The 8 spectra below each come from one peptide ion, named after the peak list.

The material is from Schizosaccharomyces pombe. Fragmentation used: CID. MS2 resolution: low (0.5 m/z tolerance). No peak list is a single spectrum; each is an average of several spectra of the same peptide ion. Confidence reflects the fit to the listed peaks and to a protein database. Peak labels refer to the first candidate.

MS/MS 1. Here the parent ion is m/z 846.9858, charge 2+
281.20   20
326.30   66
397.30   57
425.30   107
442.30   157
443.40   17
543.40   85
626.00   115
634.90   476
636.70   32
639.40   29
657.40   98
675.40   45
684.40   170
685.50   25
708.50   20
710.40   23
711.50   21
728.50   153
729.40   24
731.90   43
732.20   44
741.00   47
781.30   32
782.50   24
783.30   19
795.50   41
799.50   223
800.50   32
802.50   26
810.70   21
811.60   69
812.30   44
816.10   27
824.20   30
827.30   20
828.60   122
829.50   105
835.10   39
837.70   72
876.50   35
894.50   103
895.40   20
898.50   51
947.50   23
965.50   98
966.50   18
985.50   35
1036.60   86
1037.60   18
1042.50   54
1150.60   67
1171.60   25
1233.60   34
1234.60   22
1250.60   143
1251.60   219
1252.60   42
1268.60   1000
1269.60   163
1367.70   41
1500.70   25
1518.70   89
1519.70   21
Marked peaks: y4 442.30, y5 543.40, y6 657.40, y7 728.50, y8 799.50, y9 898.50, y10 985.50, y11 1042.50, y12 1171.60, y13 1268.60, y13 2+ 634.90, y14 1367.70, y14 2+ 684.40, y15 2+ 741.00, b3 326.30, b4 425.30, b7 708.50, b8 795.50, b9 894.50, b10 965.50, b11 1036.60, b12 1150.60, b13 1251.60, b16 1518.70, y6-H2O 639.40, y7-H2O 710.40, y13-H2O 1250.60, y13-H2O 2+ 626.00, b9-H2O 876.50, b10-H2O 947.50, b13-H2O 1233.60, b16-H2O 1500.70, a4 397.30, y4 13C 443.40, y7 13C 729.40, y8 13C 800.50, b9 13C 895.40, b10 13C 966.50, b11 13C 1037.60, b13 13C 1252.60, y13 13C 1269.60, b16 13C 1519.70
Shortlist:
  LVIVPEGSVAANTPAVR (high)
PTMs: none; Source protein: Oxalate--CoA ligase (pcs60, O74976); Position in protein: 102-118; Species: Schizosaccharomyces pombe

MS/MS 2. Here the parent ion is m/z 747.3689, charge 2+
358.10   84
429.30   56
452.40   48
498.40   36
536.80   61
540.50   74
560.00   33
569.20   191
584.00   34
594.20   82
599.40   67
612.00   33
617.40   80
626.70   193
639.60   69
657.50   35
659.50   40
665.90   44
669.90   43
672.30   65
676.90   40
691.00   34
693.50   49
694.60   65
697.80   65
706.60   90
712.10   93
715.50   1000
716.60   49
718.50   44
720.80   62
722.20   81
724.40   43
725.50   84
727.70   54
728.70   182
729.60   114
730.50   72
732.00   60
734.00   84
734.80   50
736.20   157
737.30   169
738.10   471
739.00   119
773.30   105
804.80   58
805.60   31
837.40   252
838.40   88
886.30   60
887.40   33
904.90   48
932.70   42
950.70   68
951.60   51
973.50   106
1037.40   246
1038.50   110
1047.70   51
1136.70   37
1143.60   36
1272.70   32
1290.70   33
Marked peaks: y5 599.40, y6 736.20, y7 837.40, y9 1037.40, y10 2+ 569.20, y11 2+ 626.70, b3 358.10, b10 1143.60, b11 1290.70, a4 429.30, parent-H2O 2+ 738.10, y7 13C 838.40, y9 13C 1038.50
Shortlist:
  LEDVSITHM(+15.99)TFGK (high)
PTMs: oxidation on M9; Source protein: Prohibitin-1 (phb1, Q9P7H3); Position in protein: 164-176; Species: Schizosaccharomyces pombe

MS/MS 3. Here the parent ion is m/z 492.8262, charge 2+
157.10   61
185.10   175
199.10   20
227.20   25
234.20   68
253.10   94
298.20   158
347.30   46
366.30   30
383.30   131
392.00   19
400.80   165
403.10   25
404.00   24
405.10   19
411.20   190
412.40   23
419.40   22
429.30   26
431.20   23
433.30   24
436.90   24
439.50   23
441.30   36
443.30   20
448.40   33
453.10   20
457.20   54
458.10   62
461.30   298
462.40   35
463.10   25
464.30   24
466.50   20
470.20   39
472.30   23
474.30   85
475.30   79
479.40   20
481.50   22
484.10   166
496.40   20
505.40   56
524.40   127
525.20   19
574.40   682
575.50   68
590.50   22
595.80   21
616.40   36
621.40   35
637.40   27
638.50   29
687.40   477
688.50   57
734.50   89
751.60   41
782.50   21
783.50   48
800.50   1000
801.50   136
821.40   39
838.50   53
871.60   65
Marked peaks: y2 234.20, y3 347.30, y4 461.30, y5 574.40, y6 687.40, y7 800.50, y7 2+ 400.80, y8 871.60, b2 185.10, b3 298.20, b4 411.20, b5 524.40, b6 638.50, b7 751.60, b8 838.50, y4-H2O 443.30, y7-H2O 782.50, y7-NH3 783.50, b6-NH3 621.40, b7-NH3 734.50, a2 157.10, a4 383.30, a5 496.40, parent-H2O 2+ 484.10, b4 13C 412.40, y4 13C 462.40, y5 13C 575.50, y6 13C 688.50, y7 13C 801.50
Shortlist:
  LALLLNLSK (high)
PTMs: none; Source protein: Eukaryotic translation initiation factor 3 subunit A (tif32, O74760); Position in protein: 348-356; Species: Schizosaccharomyces pombe

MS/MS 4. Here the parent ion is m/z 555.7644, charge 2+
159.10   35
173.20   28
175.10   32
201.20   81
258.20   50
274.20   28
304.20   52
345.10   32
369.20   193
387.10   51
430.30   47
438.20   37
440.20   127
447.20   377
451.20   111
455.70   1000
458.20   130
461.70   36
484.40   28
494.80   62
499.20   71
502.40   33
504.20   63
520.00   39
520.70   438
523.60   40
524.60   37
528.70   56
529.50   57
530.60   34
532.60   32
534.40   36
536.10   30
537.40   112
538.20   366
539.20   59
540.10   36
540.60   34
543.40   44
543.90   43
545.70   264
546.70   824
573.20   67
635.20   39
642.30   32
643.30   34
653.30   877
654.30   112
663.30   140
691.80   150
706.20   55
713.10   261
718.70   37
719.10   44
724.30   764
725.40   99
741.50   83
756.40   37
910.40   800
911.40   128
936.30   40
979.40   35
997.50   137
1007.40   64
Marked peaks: y1 175.10, y2 304.20, y3 451.20, y4 538.20, y5 653.30, y6 724.30, y7 910.40, y7 2+ 455.70, y8 997.50, y8 2+ 499.20, b2 201.20, b3 387.10, b4 458.20, b5 573.20, b8 936.30, y5-H2O 635.20, y6-H2O 706.20, y8-H2O 979.40, b3-H2O 369.20, b4-H2O 440.20, b6-H2O 642.30, a2 173.20, parent-H2O 2+ 546.70, imm. W 159.10, y4 13C 539.20, y5 13C 654.30, y6 13C 725.40, y7 13C 911.40
Shortlist:
  LSWADSFER (high)
PTMs: none; Source protein: 2-oxoglutarate dehydrogenase, mitochondrial (kgd1, O74378); Position in protein: 251-259; Species: Schizosaccharomyces pombe

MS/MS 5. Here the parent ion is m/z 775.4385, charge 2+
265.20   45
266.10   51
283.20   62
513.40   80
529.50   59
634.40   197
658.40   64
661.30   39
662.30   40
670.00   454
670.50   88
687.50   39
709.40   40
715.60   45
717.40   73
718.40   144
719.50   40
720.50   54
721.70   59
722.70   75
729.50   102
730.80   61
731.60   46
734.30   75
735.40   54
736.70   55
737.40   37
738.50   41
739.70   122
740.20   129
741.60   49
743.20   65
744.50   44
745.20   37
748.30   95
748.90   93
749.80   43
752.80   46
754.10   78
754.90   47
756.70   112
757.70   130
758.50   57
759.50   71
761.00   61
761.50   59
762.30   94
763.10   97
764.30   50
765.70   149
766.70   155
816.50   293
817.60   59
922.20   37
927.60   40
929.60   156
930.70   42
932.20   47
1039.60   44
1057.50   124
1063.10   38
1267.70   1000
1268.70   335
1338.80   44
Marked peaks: y5 658.40, y6 729.50, y7 816.50, y8 929.60, y9 1057.50, y11 1267.70, y11 2+ 634.40, y12 1338.80, y12 2+ 670.00, y13 2+ 718.40, b3 283.20, b7 734.30, y9-H2O 1039.60, b3-H2O 265.20, b3-NH3 266.10, b7-NH3 717.40, parent-H2O 2+ 766.70, y7 13C 817.60, y8 13C 930.70, y11 13C 1268.70
Shortlist:
  NPAPIQISAEQLLR (high)
PTMs: none; Source protein: Pre-mRNA-splicing factor cwf4 (cwf4, P87312); Position in protein: 12-25; Species: Schizosaccharomyces pombe

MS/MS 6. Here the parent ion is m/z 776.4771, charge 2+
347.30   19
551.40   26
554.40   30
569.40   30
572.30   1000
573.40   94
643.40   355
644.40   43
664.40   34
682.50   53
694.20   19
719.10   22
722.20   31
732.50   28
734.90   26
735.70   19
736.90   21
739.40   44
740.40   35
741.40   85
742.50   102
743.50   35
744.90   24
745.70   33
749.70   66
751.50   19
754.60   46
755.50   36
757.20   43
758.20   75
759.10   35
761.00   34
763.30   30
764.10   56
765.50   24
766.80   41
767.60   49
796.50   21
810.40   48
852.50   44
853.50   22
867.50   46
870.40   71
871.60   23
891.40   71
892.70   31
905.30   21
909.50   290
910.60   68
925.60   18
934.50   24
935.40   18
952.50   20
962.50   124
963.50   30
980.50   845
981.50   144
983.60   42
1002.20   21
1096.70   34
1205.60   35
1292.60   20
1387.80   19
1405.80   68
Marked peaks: y3 347.30, y5 572.30, y6 643.40, y7 742.50, y8 870.40, y9 983.60, y10 1096.70, b6 569.40, b7 682.50, b8 810.40, b9 909.50, b10 980.50, b12 1205.60, b13 1292.60, b14 1405.80, y5-H2O 554.40, y8-H2O 852.50, b6-H2O 551.40, b7-H2O 664.40, b9-H2O 891.40, b10-H2O 962.50, b14-H2O 1387.80, parent-H2O 2+ 767.60, y5 13C 573.40, y6 13C 644.40, y7 13C 743.50, y8 13C 871.60, b9 13C 910.60, b10 13C 981.50
Shortlist:
  SAALILLQVAPQSIK (high)
PTMs: none; Source protein: Zinc homeostasis factor 1 (zhf1, O13918); Position in protein: 287-301; Species: Schizosaccharomyces pombe

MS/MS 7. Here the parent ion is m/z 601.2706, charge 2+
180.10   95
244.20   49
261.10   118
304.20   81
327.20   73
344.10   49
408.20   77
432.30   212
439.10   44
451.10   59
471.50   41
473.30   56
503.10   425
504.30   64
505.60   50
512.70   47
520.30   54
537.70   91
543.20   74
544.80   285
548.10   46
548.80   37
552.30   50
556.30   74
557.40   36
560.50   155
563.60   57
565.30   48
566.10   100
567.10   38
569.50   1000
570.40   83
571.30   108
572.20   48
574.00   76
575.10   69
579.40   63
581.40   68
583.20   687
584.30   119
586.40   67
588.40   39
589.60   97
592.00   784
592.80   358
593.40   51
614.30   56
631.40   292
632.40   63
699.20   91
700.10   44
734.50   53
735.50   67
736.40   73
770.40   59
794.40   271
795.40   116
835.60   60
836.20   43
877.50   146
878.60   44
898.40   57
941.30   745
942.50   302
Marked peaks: y2 304.20, y3 432.30, y4 503.10, y5 631.40, y6 794.40, y7 941.30, y8 2+ 544.80, b2 261.10, b3 408.20, b4 571.30, b5 699.20, b6 770.40, b7 898.40, y5-NH3 614.30, parent-H2O 2+ 592.00, y4 13C 504.30, b4 13C 572.20, y5 13C 632.40, b5 13C 700.10, y6 13C 795.40
Shortlist:
  LM(+15.99)M(+15.99)YQAQER (high)
PTMs: oxidation on M2 and oxidation on M3; Source protein: Chromatin structure-remodeling complex subunit rsc9 (rsc9, Q9P7W8); Position in protein: 480-488; Species: Schizosaccharomyces pombe

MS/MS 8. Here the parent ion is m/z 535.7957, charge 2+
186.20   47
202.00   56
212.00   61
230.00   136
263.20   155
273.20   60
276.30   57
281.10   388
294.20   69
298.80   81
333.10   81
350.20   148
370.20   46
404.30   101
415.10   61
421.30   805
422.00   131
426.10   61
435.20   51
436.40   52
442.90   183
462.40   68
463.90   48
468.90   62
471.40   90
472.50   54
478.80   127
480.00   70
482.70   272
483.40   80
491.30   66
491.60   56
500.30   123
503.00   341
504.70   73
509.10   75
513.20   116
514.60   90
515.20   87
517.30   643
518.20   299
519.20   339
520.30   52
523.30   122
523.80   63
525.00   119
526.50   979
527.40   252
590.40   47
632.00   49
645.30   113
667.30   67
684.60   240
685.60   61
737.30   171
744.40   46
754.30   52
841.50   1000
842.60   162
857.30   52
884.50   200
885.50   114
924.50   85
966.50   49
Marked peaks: y4 404.30, y5 517.30, y6 645.30, y7 744.40, y8 841.50, y8 2+ 421.30, y9 2+ 478.80, b2 230.00, b4 426.10, b6 667.30, b7 754.30, b9 924.50, y5-NH3 500.30, b2-H2O 212.00, b7-NH3 737.30, a2 202.00, parent-H2O 2+ 526.50, y5 13C 518.20, y8 13C 842.60
Shortlist:
  NDPVQISAVK (high)
PTMs: none; Source protein: Uncharacterized membrane protein C3H7.05c (SPBC3H7.05c, O74380); Position in protein: 102-111; Species: Schizosaccharomyces pombe